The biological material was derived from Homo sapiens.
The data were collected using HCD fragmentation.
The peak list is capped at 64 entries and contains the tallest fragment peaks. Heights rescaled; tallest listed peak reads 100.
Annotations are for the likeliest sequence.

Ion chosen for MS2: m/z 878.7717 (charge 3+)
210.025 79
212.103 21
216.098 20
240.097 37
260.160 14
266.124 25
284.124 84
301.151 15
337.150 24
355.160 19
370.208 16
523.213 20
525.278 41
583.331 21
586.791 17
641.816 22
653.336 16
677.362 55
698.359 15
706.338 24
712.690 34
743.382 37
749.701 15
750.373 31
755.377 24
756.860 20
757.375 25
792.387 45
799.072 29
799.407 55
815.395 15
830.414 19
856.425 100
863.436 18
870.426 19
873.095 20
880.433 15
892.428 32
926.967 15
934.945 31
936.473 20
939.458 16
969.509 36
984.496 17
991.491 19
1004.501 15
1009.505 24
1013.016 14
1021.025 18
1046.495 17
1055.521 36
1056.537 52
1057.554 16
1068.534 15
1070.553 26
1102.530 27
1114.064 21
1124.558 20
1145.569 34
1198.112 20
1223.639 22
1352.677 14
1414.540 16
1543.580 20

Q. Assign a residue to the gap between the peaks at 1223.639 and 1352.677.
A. The gap equals 129.038 and corresponds to glutamate (E), which has a residue mass of 129.043.

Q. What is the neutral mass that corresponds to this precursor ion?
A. Mass (neutral) 2633.293 Da, computed as (m/z − 1.00728) × 3.

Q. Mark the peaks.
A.
260.160,y2 +LQ
525.278,y4 +HQ
653.336,y5 +Q
1009.505,y8 +NEI
1223.639,y10 +TL
1352.677,y11 +E
1021.025,y18^2
1114.064,y20^2 +DA
1198.112,y22^2 +PA
799.072,y22^3
240.097,b2 +(pyro)-QQ
337.150,b3 +P
523.213,b5 +AD
892.428,b9
1046.495,b11 +PG
1145.569,b12 +V
641.816,b13^2 +H
706.338,b14^2 +E
756.860,b15^2 +T
870.426,b17^2 +LN
934.945,b18^2 +E
991.491,b19^2 +I
1055.521,b20^2 +Q
370.208,y3-H2O
863.436,y15-NH3^2
212.103,a2
873.095,prec-NH3^3
284.124,int PAD
355.160,int PADA
799.407,y22^3 iso1

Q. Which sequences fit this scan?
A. (pyro)-QQPADAAARPGVHETLNEIQHQLQ
P(correct): 0.99